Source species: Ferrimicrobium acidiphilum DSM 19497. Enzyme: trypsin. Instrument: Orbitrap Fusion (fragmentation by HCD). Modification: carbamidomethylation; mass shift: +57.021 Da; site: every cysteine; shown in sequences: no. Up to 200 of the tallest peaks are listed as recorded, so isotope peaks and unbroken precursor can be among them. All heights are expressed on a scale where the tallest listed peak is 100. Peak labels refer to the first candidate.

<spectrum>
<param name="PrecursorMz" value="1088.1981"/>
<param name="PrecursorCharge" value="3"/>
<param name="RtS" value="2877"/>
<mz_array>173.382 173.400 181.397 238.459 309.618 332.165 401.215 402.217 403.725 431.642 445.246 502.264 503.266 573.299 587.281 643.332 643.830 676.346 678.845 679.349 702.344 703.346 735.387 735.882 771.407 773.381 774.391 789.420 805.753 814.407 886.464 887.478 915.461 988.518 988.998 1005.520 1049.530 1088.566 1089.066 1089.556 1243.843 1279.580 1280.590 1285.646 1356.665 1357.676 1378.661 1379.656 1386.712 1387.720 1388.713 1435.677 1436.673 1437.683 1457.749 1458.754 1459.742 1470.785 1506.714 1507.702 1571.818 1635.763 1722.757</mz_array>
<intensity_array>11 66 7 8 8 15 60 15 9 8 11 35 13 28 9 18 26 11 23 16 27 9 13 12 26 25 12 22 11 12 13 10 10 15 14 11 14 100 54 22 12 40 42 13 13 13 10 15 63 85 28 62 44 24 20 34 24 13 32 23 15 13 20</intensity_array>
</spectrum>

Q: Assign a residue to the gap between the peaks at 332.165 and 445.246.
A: Peak-to-peak difference 113.081; matches leucine or isoleucine (L/I), residue mass 113.084.

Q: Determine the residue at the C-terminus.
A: It is arginine (R).

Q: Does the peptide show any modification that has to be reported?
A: No, there is none to report.

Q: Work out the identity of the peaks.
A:
mz,ion
401.215,y3 +PER
502.264,y4 +T
573.299,y5 +A
702.344,y6 +E
773.381,y7 +A
886.464,y8 +L
1049.530,y9 +Y
1279.580,y11 +DD
1378.661,y12 +V
1435.677,y13 +G
1506.714,y14 +A
1635.763,y15 +E
332.165,b3 +TVM
445.246,b4 +I
1285.646,b13
402.217,y3 isotope
503.266,y4 isotope
703.346,y6 isotope
774.391,y7 isotope
1280.590,y11 isotope
1379.656,y12 isotope
1436.673,y13 isotope
1437.683,y13 2nd isotope

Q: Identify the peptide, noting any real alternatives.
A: {"TVMITGDNPLTAAAIASEAGVDDYLAEATPER": "high"}

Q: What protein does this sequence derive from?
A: Potassium-transporting ATPase ATP-binding subunit (kdpB2, A0A0D8FT20), residues 464 to 495.

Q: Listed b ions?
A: b3, b4 and b13.